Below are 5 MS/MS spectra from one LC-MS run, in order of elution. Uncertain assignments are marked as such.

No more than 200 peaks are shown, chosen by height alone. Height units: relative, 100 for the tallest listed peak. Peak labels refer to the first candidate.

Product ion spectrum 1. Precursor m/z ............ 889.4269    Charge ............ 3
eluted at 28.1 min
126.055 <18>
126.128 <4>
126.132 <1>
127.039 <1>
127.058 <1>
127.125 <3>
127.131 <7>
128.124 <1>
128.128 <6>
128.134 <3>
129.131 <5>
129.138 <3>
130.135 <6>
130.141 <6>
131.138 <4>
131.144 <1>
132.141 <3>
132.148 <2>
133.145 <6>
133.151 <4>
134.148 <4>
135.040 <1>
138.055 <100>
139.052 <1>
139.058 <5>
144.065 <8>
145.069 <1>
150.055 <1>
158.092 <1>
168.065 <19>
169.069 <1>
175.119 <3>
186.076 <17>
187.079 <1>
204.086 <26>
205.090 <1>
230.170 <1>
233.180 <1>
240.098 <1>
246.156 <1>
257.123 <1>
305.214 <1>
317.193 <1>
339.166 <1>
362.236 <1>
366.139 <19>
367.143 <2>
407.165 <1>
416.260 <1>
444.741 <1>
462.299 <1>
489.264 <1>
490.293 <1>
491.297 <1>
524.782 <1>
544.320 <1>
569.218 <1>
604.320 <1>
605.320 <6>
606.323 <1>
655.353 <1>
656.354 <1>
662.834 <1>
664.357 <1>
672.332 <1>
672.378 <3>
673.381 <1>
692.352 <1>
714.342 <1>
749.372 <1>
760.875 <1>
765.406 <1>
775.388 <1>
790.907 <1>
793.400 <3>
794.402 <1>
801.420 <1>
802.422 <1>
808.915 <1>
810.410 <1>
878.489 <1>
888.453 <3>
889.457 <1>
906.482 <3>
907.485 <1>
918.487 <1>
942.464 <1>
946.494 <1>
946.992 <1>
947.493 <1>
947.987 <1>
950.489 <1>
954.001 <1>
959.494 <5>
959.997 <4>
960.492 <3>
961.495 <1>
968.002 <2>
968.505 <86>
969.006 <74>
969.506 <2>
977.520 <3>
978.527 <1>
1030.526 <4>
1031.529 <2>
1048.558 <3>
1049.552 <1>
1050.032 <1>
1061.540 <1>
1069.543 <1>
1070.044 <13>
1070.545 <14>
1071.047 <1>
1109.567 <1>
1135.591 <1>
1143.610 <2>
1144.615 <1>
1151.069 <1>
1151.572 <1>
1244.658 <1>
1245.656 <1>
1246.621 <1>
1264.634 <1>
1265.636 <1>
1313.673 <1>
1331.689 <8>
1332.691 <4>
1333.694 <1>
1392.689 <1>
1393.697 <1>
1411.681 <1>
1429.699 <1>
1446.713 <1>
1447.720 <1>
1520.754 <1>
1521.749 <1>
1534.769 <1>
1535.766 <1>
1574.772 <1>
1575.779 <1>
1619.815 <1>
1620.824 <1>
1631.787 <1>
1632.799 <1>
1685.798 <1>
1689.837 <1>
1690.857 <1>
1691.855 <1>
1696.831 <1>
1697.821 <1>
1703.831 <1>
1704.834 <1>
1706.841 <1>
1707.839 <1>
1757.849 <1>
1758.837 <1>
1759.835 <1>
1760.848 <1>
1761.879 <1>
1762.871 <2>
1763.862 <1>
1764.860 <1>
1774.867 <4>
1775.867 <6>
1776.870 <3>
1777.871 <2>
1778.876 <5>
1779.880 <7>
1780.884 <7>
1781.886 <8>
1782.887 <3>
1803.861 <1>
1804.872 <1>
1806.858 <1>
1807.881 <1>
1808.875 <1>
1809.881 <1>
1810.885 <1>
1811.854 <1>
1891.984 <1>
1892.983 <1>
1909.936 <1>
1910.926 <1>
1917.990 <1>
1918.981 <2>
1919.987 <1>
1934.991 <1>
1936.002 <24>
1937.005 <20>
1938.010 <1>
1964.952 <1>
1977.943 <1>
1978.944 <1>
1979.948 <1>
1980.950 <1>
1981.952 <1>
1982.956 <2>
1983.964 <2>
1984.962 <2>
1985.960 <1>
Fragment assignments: 175.12 y1, 317.19 y3, 672.38 y6, 959.49 y9, 1030.53 y10, 1143.61 y11, 1331.69 y13, 1446.71 y14, 362.24 b1, 490.29 b2, 605.32 b3, 692.35 b4, 793.40 b5, 906.48 b6, 977.52 b7, 1048.56 b8, 1761.88 b15, 664.36 a4, 765.41 a5, 878.49 a6, 138.06 HexNAc fragment oxonium, 144.07 HexNAc fragment oxonium, 168.07 HexNAc-2H2O oxonium, 186.08 HexNAc-H2O oxonium, 204.09 HexNAc oxonium, 366.14 HexHexNAc oxonium, 968.51 Y0^2+, 1070.04 Y1^2+, 1936.00 Y0, 257.12 int(QQ), 305.21 whole tag, 126.13 reporter, 126.13 reporter, 127.13 reporter, 127.13 reporter, 128.12 reporter, 128.13 reporter, 128.13 reporter, 129.13 reporter, 129.14 reporter, 130.14 reporter, 130.14 reporter, 131.14 reporter, 131.14 reporter, 132.14 reporter, 132.15 reporter, 133.15 reporter, 133.15 reporter, 134.15 reporter, 139.06 HexNAc fragment oxonium 13C, 145.07 HexNAc fragment oxonium 13C, 169.07 HexNAc-2H2O oxonium 13C, 187.08 HexNAc-H2O oxonium 13C, 205.09 HexNAc oxonium 13C, 367.14 HexHexNAc oxonium 13C, 491.30 b2 13C, 606.32 b3 13C, 673.38 y6 13C, 794.40 b5 13C, 907.49 b6 13C, 960.49 y9 13C, 961.50 y9 13C2, 969.01 Y0^2+ 13C, 969.51 Y0^2+ 13C2, 978.53 b7 13C, 1031.53 y10 13C, 1049.55 b8 13C, 1070.55 Y1^2+ 13C, 1071.05 Y1^2+ 13C2, 1144.62 y11 13C, 1332.69 y13 13C, 1333.69 y13 13C2, 1447.72 y14 13C, 1762.87 b15 13C, 1763.86 b15 13C2, 1764.86 b15 13C3, 1937.01 Y0 13C, 1938.01 Y0 13C2
Candidates: {"(tmtpro)-GQDSTIAASEQQVAAR with O-linked sugar of composition HexNAc2Hex2 (+730.264 Da); the site is not settled": "90%"}

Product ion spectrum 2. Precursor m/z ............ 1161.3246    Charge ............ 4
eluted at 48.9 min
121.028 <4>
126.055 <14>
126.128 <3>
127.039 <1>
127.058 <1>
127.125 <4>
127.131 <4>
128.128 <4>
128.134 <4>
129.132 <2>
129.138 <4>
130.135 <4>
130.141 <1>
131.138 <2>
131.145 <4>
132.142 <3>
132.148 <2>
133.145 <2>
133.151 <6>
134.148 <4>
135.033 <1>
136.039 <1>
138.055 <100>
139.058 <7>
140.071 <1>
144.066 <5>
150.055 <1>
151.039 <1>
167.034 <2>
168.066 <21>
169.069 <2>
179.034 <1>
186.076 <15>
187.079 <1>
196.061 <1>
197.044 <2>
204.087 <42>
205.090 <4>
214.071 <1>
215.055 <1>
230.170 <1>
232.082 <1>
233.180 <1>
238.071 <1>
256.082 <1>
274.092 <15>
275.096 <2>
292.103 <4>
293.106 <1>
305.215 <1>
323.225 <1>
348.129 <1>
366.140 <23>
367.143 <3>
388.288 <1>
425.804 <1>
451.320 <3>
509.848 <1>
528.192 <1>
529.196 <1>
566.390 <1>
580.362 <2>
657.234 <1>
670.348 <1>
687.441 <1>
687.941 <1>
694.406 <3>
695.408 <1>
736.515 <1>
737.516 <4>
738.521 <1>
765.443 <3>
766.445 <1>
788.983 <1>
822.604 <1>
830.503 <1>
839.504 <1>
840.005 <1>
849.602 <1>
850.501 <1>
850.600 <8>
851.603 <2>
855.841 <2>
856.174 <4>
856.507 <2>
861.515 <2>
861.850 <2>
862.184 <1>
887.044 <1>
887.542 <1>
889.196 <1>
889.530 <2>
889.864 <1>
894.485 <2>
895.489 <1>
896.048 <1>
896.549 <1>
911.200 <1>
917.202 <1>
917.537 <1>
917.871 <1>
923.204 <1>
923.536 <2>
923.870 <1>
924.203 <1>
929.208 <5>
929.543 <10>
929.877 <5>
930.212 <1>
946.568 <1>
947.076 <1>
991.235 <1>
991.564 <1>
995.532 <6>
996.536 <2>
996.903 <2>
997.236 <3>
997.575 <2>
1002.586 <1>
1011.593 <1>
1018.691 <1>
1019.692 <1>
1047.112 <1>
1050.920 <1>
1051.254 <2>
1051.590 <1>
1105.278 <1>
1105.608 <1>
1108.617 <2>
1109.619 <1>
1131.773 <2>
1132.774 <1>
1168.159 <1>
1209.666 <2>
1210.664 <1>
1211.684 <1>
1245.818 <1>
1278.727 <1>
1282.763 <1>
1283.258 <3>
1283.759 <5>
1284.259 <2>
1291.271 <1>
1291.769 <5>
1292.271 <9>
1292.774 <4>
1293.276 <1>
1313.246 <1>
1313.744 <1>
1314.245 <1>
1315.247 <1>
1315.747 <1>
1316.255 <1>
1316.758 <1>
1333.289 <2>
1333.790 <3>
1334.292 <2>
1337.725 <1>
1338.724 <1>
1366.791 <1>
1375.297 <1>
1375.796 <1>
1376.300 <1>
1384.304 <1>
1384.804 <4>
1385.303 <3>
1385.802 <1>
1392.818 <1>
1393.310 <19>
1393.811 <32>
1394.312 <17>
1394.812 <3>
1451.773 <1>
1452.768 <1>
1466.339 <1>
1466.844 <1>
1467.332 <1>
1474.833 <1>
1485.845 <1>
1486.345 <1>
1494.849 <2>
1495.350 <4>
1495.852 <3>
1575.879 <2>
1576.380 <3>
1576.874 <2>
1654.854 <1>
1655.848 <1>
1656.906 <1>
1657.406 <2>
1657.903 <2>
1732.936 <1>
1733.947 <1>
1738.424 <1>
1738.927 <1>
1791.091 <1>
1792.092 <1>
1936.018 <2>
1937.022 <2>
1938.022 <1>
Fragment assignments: 451.32 y1, 580.36 y2, 694.41 y3, 765.44 y4, 894.49 y5, 995.53 y6, 1108.62 y7, 1209.67 y8, 737.52 b1, 850.60 b2, 425.80 b2^2+, 1018.69 b4, 1131.77 b5, 138.06 HexNAc fragment oxonium, 144.07 HexNAc fragment oxonium, 168.07 HexNAc-2H2O oxonium, 186.08 HexNAc-H2O oxonium, 204.09 HexNAc oxonium, 274.09 NeuAc-H2O oxonium, 292.10 NeuAc oxonium, 366.14 HexHexNAc oxonium, 528.19 Hex2HexNAc oxonium, 861.52 Y0^3+, 929.21 Y1^3+, 996.90 Y2^3+, 1291.77 Y0^2+, 1393.31 Y1^2+, 1494.85 Y2^2+, 1575.88 Y3^2+, 1656.91 Y4^2+, 305.22 whole tag, 126.13 reporter, 127.13 reporter, 127.13 reporter, 128.13 reporter, 128.13 reporter, 129.13 reporter, 129.14 reporter, 130.14 reporter, 130.14 reporter, 131.14 reporter, 131.15 reporter, 132.14 reporter, 132.15 reporter, 133.15 reporter, 133.15 reporter, 134.15 reporter, 139.06 HexNAc fragment oxonium 13C, 169.07 HexNAc-2H2O oxonium 13C, 187.08 HexNAc-H2O oxonium 13C, 205.09 HexNAc oxonium 13C, 275.10 NeuAc-H2O oxonium 13C, 293.11 NeuAc oxonium 13C, 367.14 HexHexNAc oxonium 13C, 529.20 Hex2HexNAc oxonium 13C, 695.41 y3 13C, 738.52 b1 13C, 766.45 y4 13C, 851.60 b2 13C, 861.85 Y0^3+ 13C, 862.18 Y0^3+ 13C2, 895.49 y5 13C, 929.54 Y1^3+ 13C, 929.88 Y1^3+ 13C2, 930.21 Y1^3+ 13C3, 996.54 y6 13C, 997.24 Y2^3+ 13C, 997.58 Y2^3+ 13C2, 1019.69 b4 13C, 1109.62 y7 13C, 1132.77 b5 13C, 1210.66 y8 13C, 1292.27 Y0^2+ 13C, 1292.77 Y0^2+ 13C2, 1293.28 Y0^2+ 13C3, 1393.81 Y1^2+ 13C, 1394.31 Y1^2+ 13C2, 1394.81 Y1^2+ 13C3, 1495.35 Y2^2+ 13C, 1495.85 Y2^2+ 13C2, 1576.38 Y3^2+ 13C, 1576.87 Y3^2+ 13C2, 1657.41 Y4^2+ 13C, 1657.90 Y4^2+ 13C2
Candidates: {"(tmtpro)-K(tmtpro)IPAINQTITEANEK(tmtpro), glycosylated (about 2060 Da of glycan, composition uncertain)": "90%"}

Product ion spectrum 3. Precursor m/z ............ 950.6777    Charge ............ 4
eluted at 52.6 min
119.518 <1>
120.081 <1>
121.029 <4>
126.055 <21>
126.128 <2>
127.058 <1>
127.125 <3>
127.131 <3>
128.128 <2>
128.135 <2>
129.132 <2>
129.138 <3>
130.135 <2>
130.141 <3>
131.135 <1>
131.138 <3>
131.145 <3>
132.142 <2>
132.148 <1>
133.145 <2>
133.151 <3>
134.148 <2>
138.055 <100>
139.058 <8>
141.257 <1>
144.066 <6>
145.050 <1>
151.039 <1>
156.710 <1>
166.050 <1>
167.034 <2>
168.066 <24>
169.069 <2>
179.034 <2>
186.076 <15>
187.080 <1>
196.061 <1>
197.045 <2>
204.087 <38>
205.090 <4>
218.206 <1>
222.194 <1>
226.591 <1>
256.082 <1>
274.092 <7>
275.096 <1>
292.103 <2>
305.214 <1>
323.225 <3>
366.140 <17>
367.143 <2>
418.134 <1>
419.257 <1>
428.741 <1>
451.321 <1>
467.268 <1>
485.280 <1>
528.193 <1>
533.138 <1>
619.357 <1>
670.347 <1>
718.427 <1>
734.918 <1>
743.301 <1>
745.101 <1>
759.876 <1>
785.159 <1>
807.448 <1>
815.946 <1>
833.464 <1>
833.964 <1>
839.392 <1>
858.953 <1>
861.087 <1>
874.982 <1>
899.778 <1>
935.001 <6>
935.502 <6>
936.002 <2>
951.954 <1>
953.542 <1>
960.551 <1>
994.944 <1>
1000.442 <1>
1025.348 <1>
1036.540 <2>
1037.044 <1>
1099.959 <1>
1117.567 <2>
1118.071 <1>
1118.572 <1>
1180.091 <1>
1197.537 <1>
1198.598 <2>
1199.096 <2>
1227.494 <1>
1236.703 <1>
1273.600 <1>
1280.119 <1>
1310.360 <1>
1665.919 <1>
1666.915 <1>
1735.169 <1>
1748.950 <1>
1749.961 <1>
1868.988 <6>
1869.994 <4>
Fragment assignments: no assignments
Candidates: no peptide assigned

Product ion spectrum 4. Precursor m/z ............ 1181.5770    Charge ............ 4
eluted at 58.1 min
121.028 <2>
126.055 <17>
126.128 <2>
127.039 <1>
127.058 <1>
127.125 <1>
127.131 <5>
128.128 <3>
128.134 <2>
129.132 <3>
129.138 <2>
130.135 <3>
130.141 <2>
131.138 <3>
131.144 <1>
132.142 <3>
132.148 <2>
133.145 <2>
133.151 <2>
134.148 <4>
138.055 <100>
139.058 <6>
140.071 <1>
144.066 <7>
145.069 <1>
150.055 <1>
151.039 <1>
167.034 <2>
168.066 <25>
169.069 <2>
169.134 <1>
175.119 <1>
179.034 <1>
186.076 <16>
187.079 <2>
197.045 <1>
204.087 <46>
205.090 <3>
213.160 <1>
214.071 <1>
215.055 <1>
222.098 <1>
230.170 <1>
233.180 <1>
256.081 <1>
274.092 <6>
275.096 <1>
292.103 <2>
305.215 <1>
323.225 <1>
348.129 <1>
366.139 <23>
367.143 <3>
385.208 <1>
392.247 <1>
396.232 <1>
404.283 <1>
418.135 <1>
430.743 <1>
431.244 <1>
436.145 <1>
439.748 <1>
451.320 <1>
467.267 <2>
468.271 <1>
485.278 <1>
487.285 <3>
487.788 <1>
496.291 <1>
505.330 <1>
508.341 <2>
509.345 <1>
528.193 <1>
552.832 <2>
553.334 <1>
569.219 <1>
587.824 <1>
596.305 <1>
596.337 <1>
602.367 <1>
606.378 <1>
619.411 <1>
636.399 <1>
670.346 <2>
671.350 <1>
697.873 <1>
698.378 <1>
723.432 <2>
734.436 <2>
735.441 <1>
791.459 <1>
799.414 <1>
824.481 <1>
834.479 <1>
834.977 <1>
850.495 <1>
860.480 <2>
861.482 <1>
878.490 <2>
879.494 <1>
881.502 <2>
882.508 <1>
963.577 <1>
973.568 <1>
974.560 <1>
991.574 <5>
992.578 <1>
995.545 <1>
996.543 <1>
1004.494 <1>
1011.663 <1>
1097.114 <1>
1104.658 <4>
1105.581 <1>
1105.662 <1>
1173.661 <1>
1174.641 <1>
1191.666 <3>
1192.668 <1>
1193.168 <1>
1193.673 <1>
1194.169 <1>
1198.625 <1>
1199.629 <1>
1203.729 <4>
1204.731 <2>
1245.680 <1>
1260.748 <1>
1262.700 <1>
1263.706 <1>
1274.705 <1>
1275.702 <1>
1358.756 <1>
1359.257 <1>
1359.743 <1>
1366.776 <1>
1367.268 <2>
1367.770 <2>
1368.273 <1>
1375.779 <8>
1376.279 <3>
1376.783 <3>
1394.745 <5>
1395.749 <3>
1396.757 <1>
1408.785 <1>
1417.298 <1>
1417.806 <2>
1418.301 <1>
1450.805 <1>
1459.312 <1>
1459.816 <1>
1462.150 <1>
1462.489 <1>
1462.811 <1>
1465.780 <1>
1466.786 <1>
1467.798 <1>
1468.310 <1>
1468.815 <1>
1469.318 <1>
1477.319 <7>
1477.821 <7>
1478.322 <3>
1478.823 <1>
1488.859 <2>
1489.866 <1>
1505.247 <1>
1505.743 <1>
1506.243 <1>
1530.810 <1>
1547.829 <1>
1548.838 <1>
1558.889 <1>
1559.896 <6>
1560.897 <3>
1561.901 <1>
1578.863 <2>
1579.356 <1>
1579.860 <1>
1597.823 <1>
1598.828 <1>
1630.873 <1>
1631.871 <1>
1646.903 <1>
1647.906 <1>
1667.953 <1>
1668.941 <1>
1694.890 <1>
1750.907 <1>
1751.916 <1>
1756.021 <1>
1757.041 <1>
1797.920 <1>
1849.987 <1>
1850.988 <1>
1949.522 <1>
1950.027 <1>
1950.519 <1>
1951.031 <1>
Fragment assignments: 451.32 y1, 508.34 y2, 723.43 y4, 881.50 y6, 995.55 y7, 1191.67 y9, 505.33 b2, 606.38 b3, 734.44 b4, 791.46 b5, 878.49 b6, 991.57 b7, 1104.66 b8, 1203.73 b9, 1375.78 b11, 1488.86 b12, 1559.90 b13, 1174.64 y9-17, 860.48 b6-18, 1358.76 b11-17, 850.50 a6, 963.58 a7, 138.06 HexNAc fragment oxonium, 144.07 HexNAc fragment oxonium, 168.07 HexNAc-2H2O oxonium, 186.08 HexNAc-H2O oxonium, 204.09 HexNAc oxonium, 366.14 HexHexNAc oxonium, 1477.32 Y1^2+, 1578.86 Y2^2+, 213.16 int(IV), 385.21 int(IVGD), 305.22 whole tag, 126.13 reporter, 127.13 reporter, 127.13 reporter, 128.13 reporter, 128.13 reporter, 129.13 reporter, 129.14 reporter, 130.14 reporter, 130.14 reporter, 131.14 reporter, 131.14 reporter, 132.14 reporter, 132.15 reporter, 133.15 reporter, 133.15 reporter, 134.15 reporter, 139.06 HexNAc fragment oxonium 13C, 145.07 HexNAc fragment oxonium 13C, 169.07 HexNAc-2H2O oxonium 13C, 187.08 HexNAc-H2O oxonium 13C, 205.09 HexNAc oxonium 13C, 367.14 HexHexNAc oxonium 13C, 509.35 y2 13C, 735.44 b4 13C, 861.48 b6-18 13C, 879.49 b6 13C, 882.51 y6 13C, 992.58 b7 13C, 996.54 y7 13C, 1105.66 b8 13C, 1192.67 y9 13C, 1193.67 y9 13C2, 1204.73 b9 13C, 1376.78 b11 13C, 1477.82 Y1^2+ 13C, 1478.32 Y1^2+ 13C2, 1478.82 Y1^2+ 13C3, 1489.87 b12 13C, 1560.90 b13 13C, 1561.90 b13 13C2, 1579.36 Y2^2+ 13C, 1579.86 Y2^2+ 13C2
Candidates: {"(tmtpro)-SLTQGSLIVGDLAPVNGTSQGK(tmtpro), glycosylated (about 1972 Da of glycan, composition uncertain), taking the precursor as the M+1 isotope peak": "90%"}

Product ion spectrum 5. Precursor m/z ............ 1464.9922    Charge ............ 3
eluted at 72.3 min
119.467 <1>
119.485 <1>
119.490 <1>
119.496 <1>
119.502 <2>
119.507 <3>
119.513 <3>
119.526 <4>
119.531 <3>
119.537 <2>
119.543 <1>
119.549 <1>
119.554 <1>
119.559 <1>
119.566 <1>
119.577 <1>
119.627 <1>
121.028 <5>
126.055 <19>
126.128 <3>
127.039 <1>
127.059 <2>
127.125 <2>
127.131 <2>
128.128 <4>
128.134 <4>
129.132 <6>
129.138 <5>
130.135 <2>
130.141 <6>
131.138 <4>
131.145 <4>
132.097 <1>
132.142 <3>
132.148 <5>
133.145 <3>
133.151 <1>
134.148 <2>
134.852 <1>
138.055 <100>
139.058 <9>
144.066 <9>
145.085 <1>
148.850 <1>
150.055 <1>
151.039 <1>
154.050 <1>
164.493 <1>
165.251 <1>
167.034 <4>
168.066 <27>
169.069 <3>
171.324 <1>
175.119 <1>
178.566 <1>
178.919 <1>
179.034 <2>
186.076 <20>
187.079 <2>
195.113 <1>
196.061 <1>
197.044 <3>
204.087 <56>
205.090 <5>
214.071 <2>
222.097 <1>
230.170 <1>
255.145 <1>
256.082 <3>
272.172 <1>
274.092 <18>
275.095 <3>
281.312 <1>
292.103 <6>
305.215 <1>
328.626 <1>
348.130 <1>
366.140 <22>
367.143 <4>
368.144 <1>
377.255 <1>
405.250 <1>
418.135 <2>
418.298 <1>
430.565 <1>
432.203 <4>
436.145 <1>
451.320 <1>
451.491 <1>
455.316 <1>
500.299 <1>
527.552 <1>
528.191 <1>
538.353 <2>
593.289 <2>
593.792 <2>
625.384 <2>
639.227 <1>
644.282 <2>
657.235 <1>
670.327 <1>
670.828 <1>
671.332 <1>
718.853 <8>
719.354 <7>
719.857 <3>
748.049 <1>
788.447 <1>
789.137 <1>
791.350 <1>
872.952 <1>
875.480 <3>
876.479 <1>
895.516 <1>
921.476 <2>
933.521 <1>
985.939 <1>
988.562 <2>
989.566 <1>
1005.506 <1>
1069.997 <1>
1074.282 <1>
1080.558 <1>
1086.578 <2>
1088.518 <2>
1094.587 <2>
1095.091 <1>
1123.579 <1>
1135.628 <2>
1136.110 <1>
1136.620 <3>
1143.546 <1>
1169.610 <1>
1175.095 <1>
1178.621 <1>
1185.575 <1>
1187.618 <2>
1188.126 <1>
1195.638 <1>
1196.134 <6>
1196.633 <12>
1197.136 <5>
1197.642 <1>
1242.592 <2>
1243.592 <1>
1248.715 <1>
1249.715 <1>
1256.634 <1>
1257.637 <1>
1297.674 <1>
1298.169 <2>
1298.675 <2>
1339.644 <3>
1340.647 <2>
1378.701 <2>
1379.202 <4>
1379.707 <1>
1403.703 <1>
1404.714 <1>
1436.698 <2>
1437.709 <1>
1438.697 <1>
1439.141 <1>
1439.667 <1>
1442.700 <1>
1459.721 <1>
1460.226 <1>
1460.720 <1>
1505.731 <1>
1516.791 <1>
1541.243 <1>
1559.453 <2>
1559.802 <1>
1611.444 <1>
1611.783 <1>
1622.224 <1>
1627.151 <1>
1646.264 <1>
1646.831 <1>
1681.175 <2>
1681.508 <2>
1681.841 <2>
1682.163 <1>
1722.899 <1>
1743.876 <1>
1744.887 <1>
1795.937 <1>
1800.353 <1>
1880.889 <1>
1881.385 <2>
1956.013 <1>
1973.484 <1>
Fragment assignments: 451.32 y1, 538.35 y2, 625.38 y3, 788.45 y4, 875.48 y5, 988.56 y6, 1135.63 y7, 138.06 HexNAc fragment oxonium, 144.07 HexNAc fragment oxonium, 168.07 HexNAc-2H2O oxonium, 186.08 HexNAc-H2O oxonium, 204.09 HexNAc oxonium, 274.09 NeuAc-H2O oxonium, 292.10 NeuAc oxonium, 366.14 HexHexNAc oxonium, 528.19 Hex2HexNAc oxonium, 1094.59 Y0^2+, 1196.13 Y1^2+, 1297.67 Y2^2+, 1378.70 Y3^2+, 1459.72 Y4^2+, 305.22 whole tag, 126.13 reporter, 127.13 reporter, 127.13 reporter, 128.13 reporter, 128.13 reporter, 129.13 reporter, 129.14 reporter, 130.14 reporter, 130.14 reporter, 131.14 reporter, 131.15 reporter, 132.14 reporter, 132.15 reporter, 133.15 reporter, 133.15 reporter, 134.15 reporter, 139.06 HexNAc fragment oxonium 13C, 169.07 HexNAc-2H2O oxonium 13C, 187.08 HexNAc-H2O oxonium 13C, 205.09 HexNAc oxonium 13C, 275.10 NeuAc-H2O oxonium 13C, 367.14 HexHexNAc oxonium 13C, 368.14 HexHexNAc oxonium 13C2, 876.48 y5 13C, 989.57 y6 13C, 1095.09 Y0^2+ 13C, 1196.63 Y1^2+ 13C, 1197.14 Y1^2+ 13C2, 1197.64 Y1^2+ 13C3, 1298.17 Y2^2+ 13C, 1298.68 Y2^2+ 13C2, 1379.20 Y3^2+ 13C, 1379.71 Y3^2+ 13C2, 1460.23 Y4^2+ 13C, 1460.72 Y4^2+ 13C2
Candidates: {"(tmtpro)-N(HexNAc4Hex5NeuAc2)ETYQLFLSYSSK(tmtpro)": "90%"}
Elemental formula: C172[13C]14H292N24[15N]4O91 | Explained intensity: 67%

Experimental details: Sample origin: Homo sapiens. Glycoproteomic profiling of human aortic valve leaflets to study extracellular matrix and proteoglycan (hyalectan) remodeling in calcific aortic valve disease. Control valves from transplant donors were compared with noncalcified and calcified regions of diseased valves, multiplexed by TMTpro labelling with a pooled reference channel. Sample details: material: aortic valve leaflet; extract: guanidine HCl extract, glycopeptide enriched (HILIC-Z); multiplexed groups: control valve, noncalcified and calcified regions of diseased valve, pooled reference. Digestion enzyme: trypsin. Fragmentation: HCD; instrument: Orbitrap Ascend.